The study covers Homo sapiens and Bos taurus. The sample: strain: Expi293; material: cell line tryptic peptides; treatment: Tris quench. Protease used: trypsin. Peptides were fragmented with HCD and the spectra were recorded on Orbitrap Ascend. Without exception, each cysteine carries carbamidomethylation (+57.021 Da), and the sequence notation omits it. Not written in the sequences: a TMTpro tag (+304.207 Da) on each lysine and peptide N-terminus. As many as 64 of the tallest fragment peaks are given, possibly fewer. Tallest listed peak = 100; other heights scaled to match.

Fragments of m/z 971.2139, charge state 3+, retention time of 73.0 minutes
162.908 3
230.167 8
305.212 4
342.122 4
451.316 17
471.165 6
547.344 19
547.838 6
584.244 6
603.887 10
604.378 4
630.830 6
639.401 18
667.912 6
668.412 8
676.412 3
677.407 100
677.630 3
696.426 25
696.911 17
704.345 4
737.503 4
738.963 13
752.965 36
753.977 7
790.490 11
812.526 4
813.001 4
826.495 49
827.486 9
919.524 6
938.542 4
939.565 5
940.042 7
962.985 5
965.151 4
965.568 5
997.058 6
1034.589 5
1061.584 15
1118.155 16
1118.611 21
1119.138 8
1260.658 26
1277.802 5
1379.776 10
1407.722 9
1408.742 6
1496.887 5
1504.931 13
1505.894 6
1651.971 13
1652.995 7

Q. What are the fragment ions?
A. 451.316 is y1, 677.407 is y3, 790.490 is y4, 919.524 is y5, 1260.658 is y8, 630.830 is y8++, 1407.722 is y9, 737.503 is b1, 547.344 is b4++, 603.887 is b5++, 1277.802 is b6, 639.401 is b6++, 667.912 is b7++, 696.426 is b8++, 1504.931 is b9, 752.965 is b9++, 1651.971 is b10, 826.495 is b10++, 939.565 is b12++, 997.058 is b13++, 1061.584 is b14++, 471.165 is internal PEDE, 305.212 is cleaved tag, 668.412 is b7++ M+1

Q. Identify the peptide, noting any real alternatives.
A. KLQDLAGGIFPEDEIPEK
Reliability: very strong
Also possible: none

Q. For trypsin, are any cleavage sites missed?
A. The count is 1, after K1.

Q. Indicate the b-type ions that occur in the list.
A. b1, b4, b5, b6, b7, b8, b9, b10, b12, b13 and b14.